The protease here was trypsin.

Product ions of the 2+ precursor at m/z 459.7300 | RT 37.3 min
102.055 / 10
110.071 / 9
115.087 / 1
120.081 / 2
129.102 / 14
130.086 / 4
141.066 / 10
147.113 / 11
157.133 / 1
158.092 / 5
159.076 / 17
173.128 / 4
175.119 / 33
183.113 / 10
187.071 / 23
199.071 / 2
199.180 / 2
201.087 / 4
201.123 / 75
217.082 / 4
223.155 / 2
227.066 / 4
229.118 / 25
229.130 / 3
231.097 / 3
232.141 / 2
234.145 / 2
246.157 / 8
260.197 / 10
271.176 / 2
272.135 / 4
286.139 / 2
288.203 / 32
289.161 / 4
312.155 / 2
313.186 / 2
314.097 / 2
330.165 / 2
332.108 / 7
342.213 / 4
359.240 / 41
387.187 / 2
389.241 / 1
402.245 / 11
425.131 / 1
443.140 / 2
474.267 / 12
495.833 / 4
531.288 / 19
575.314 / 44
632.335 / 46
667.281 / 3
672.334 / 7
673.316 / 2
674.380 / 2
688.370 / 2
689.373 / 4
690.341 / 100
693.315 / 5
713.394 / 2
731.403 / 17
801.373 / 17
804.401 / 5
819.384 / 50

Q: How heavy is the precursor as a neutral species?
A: Multiplying (m/z − 1.00728) by 2 gives a neutral mass of 917.445 Da.

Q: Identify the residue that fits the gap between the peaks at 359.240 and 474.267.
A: The spacing of 115.027 matches aspartate (D), whose residue mass is 115.027.

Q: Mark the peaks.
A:
mz,ion
175.119,y1 +R
246.157,y2 +A
359.240,y3 +L
474.267,y4 +D
575.314,y5 +T
690.341,y6 +D
819.384,y7 +E
229.118,b2 +VE
158.092,y1-NH3
229.130,y2-NH3
342.213,y3-NH3
672.334,y6-H2O
801.373,y7-H2O
201.123,a2
199.071,int(DT-H2O)
217.082,int(DT)
312.155,int(TDL-H2O)
314.097,int(DTD-H2O)
330.165,int(TDL)
332.108,int(DTD)
102.055,immonium E

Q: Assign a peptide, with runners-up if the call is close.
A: VEDTDLAR
Confidence: 99%

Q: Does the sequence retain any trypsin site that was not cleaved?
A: No missed cleavages.